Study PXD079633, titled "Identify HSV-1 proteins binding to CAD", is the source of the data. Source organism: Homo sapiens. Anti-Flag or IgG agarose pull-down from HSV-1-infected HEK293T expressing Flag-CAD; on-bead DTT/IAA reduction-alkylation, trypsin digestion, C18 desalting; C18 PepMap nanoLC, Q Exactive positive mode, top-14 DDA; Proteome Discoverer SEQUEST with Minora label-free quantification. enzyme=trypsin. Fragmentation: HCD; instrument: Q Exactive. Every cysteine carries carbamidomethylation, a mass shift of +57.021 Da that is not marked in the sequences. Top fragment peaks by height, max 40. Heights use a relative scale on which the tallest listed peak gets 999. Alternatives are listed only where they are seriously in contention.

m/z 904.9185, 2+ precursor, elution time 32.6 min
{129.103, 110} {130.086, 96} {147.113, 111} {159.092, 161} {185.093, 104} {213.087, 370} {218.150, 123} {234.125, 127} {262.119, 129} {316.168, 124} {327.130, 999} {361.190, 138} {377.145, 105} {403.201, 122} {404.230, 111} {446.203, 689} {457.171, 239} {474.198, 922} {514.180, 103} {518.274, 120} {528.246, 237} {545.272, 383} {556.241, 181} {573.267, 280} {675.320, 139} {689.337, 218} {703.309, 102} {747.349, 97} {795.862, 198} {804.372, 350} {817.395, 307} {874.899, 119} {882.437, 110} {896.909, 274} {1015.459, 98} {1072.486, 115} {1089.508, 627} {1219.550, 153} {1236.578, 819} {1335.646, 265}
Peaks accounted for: {"y1-H2O": 129.103, "y1-NH3": 130.086, "y1": 147.113, "imm. W": 159.092, "a2": 185.093, "b2": 213.087, "y2": 218.150, "int NF-CO": 234.125, "int NF": 262.119, "b3": 327.130, "int NFV": 361.190, "int DNF": 377.145, "y3": 404.230, "a4": 446.203, "b4-NH3": 457.171, "b4": 474.198, "y4": 518.274, "a5": 545.272, "b5-NH3": 556.241, "b5": 573.267, "y6": 689.337, "b6-NH3": 703.309, "y8": 817.395, "y10-NH3": 1015.459, "y11-NH3": 1072.486, "y11": 1089.508, "y12-NH3": 1219.550, "y12": 1236.578, "y13": 1335.646}
Candidate: PDNFVFGQSGAGNNWAK
P(correct): 99%
Close rivals: none close
Share of listed intensity explained: 81% | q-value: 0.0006 | Stretches of unproven order: P1-D2, G7-S9, G10-A11, G12-N13